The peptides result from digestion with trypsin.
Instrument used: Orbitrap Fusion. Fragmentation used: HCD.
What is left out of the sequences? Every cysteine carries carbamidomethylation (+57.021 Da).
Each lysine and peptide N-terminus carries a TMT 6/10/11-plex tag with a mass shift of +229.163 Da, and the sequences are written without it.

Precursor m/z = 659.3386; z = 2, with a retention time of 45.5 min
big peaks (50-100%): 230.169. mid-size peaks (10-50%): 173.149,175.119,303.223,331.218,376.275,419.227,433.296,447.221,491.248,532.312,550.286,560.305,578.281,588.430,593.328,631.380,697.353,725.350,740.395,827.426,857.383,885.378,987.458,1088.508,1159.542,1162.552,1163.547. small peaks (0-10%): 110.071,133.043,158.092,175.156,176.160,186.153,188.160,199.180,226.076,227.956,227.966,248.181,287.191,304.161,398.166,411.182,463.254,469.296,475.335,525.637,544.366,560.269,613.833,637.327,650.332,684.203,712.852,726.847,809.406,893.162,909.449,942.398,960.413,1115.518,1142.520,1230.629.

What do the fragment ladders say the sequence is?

Precursor m/z = 659.3386, charge = 2+, neutral mass = 1316.663 Da.

Stepping through the y ions from the C-terminus, beginning from water plus a proton (19.018):
y1 376.275: +357.257 = K(+229.16)
y2 433.296: +57.021 = G
y3 593.328: +160.032 = C(+57.02)
y4 740.395: +147.067 = F
y5 827.426: +87.031 = S
y6 987.458: +160.032 = C(+57.02)
Step from the last y ion to MH+: 330.21 = T with the terminal +229.16

We read the b series from the N-terminus, starting from a proton (1.007):
b1 331.218: +330.211 = T with the terminal +229.16
b2 491.248: +160.030 = C(+57.02)
b3 578.281: +87.033 = S
b4 725.350: +147.069 = F
b5 885.378: +160.028 = C(+57.02)
b6 942.398: +57.020 = G
Going from the last b ion to the whole peptide (MH+ minus water): 357.26 = K(+229.16)

TCSFCGK matches; calculated mass 1316.662 Da.

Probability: 0.99
Peaks accounted for:
- 133.043: immonium C(cam)
- 230.169: whole tag
- 303.223: a1+
- 331.218: b1+
- 376.275: y1+
- 433.296: y2+
- 463.254: a2+
- 491.248: b2+
- 550.286: a3+
- 560.269: b3-H2O+
- 578.281: b3+
- 593.328: y3+
- 650.332: prec-H2O++
- 697.353: a4+
- 725.350: b4+
- 740.395: y4+
- 827.426: y5+
- 857.383: a5+
- 885.378: b5+
- 942.398: b6+
- 987.458: y6+